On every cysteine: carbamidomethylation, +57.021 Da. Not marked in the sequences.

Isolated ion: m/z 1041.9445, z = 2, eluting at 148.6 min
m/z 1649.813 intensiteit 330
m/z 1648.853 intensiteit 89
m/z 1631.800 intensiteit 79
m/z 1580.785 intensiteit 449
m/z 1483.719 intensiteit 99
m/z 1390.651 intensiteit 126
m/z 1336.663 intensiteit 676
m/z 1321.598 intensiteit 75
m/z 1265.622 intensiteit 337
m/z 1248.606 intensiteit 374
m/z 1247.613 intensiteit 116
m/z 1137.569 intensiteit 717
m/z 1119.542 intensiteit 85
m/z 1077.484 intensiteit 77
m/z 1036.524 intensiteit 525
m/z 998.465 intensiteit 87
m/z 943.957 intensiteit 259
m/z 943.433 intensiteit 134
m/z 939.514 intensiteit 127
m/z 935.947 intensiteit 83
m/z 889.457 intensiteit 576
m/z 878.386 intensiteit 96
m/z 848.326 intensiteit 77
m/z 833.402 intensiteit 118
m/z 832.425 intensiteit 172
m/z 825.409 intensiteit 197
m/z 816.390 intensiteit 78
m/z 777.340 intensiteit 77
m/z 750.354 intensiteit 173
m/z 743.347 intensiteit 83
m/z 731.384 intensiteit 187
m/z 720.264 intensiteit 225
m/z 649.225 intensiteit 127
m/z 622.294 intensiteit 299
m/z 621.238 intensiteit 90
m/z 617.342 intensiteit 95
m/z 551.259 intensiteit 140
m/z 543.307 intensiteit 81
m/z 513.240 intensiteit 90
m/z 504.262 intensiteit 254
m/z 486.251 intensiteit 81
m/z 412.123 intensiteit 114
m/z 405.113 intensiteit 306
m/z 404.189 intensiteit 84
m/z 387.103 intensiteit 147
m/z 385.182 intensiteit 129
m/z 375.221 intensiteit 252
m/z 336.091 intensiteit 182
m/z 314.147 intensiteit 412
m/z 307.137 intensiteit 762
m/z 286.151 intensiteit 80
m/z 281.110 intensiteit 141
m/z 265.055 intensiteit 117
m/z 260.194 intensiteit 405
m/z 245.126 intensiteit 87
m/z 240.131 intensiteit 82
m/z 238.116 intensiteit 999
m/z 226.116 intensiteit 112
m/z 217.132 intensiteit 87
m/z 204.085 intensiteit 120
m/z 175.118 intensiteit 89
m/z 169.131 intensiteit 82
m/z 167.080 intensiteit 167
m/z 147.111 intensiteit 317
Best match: S[Phospho]PAS[Phospho]PFAQTFGTNLEDIK (very high, 99%)
Mods: phosphorylation on S1 and phosphorylation on S4 | Elemental formula: C86H133N21O35P2 | Calculated mass: 2081.8748 Da | Precursor error: -0.2 ppm | Intensity explained: 65% | Cleavages seen: 16 of 17 | Source protein: Microtubule-associated protein 2 (Map2, P15146) | Residues: 221-238 | Protein's organism: Rattus norvegicus | Measured neutral mass: 2081.874 Da
Annotated peaks: 147.111 [y1]; 167.080 [b2-H3PO4]; 217.132 [int PF-CO]; 238.116 [b3-H3PO4]; 245.126 [int PF]; 260.194 [y2]; 265.055 [b2]; 336.091 [b3]; 375.221 [y3]; 405.113 [b4-H3PO4]; 412.123 [int S[Phospho]PF]; 486.251 [y4-H2O]; 504.262 [y4]; 617.342 [y5]; 649.225 [b6-H3PO4]; 720.264 [b7-H3PO4]; 731.384 [y6]; 825.409 [y15-H3PO4++]; 832.425 [y7]; 848.326 [b8-H3PO4]; 889.457 [y8]; 1036.524 [y9]; 1119.542 [y10-H2O]; 1137.569 [y10]; 1247.613 [y11-H2O]; 1248.606 [y11-NH3]; 1265.622 [y11]; 1336.663 [y12]; 1483.719 [y13]; 1580.785 [y14]; 1649.813 [y15-H3PO4]

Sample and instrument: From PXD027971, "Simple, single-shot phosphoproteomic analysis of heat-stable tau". Organisms in this study: Macaca mulatta and Rattus norvegicus. Heat-stable (boiled, high salt, beta-mercaptoethanol) brain lysate; DTT or TCEP reduction, iodoacetamide alkylation, trypsin digestion, C18 desalting; total or TiO2-enriched phosphopeptides; nanoAcquity C18 140 min gradient, Q Exactive Plus, top-20 DDA HCD. Digestion protease: trypsin.